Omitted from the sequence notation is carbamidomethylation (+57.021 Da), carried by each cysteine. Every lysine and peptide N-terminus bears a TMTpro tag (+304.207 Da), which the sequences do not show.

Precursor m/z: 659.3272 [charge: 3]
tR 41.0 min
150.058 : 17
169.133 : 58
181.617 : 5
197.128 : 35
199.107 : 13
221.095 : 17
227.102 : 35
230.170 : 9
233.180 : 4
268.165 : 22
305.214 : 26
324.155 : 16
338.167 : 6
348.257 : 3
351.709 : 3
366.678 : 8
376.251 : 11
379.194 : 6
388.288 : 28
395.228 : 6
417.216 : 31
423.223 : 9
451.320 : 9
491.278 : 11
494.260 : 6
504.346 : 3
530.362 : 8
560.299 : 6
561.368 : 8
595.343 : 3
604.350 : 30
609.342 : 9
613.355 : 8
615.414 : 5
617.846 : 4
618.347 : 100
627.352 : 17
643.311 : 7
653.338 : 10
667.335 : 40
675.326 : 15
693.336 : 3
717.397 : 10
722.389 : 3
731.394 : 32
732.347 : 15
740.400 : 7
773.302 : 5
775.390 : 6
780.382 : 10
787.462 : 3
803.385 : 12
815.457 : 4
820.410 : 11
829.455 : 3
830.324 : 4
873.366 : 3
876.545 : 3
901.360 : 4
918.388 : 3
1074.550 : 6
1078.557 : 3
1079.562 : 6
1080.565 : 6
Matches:
#1 ADS(+79.97)DGAKPEPVAM [very strong, 99%]
Elemental formula: C69[13C]14H137N16[15N]4O30PS | Error: -1.1 ppm | Cleavages seen: 9 of 12 | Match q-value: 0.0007 | Protein match: Hepatoma-derived growth factor-related protein 2 (HDGFL2, Q7Z4V5) | Position in protein: 238-250 | Species: Homo sapiens | Peptide ends: one end was not made by the enzyme
Peak labels:
150.058 : 17 y1
169.133 : 58 int(PV-CO)
181.617 : 5 n/a
197.128 : 35 int(PV)
199.107 : 13 int(PE-CO)
221.095 : 17 y2
227.102 : 35 int(PE)
230.170 : 9 n/a
233.180 : 4 n/a
268.165 : 22 int(PVA)
305.214 : 26 intact tag
324.155 : 16 int(PEP)
338.167 : 6 n/a
348.257 : 3 a1
351.709 : 3 n/a
366.678 : 8 n/a
376.251 : 11 b1
379.194 : 6 n/a
388.288 : 28 n/a
395.228 : 6 n/a
417.216 : 31 y4
423.223 : 9 int(PEPV)
451.320 : 9 n/a
491.278 : 11 b2
494.260 : 6 int(PEPVA)
504.346 : 3 int(AK)
530.362 : 8 int(KP)
560.299 : 6 b3-H3PO4
561.368 : 8 int(GAK)
595.343 : 3 n/a
604.350 : 30 n/a
609.342 : 9 n/a
613.355 : 8 n/a
615.414 : 5 n/a
617.846 : 4 n/a
618.347 : 100 b7-H3PO4++
627.352 : 17 n/a
643.311 : 7 y6
653.338 : 10 n/a
667.335 : 40 b7++
675.326 : 15 b4-H3PO4
693.336 : 3 n/a
717.397 : 10 n/a
722.389 : 3 n/a
731.394 : 32 b9-H3PO4++
732.347 : 15 b5-H3PO4
740.400 : 7 n/a
773.302 : 5 b4
775.390 : 6 n/a
780.382 : 10 b9++
787.462 : 3 n/a
803.385 : 12 b6-H3PO4
815.457 : 4 n/a
820.410 : 11 n/a
829.455 : 3 b11-H3PO4++
830.324 : 4 b5
873.366 : 3 a6
876.545 : 3 n/a
901.360 : 4 b6
918.388 : 3 n/a
1074.550 : 6 n/a
1078.557 : 3 n/a
1079.562 : 6 n/a
1080.565 : 6 n/a

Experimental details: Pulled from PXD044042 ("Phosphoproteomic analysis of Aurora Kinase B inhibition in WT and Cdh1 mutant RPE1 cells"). Taxon: Homo sapiens. Digestion of the proteins employed trypsin. How were the spectra acquired? On Orbitrap Eclipse, using HCD.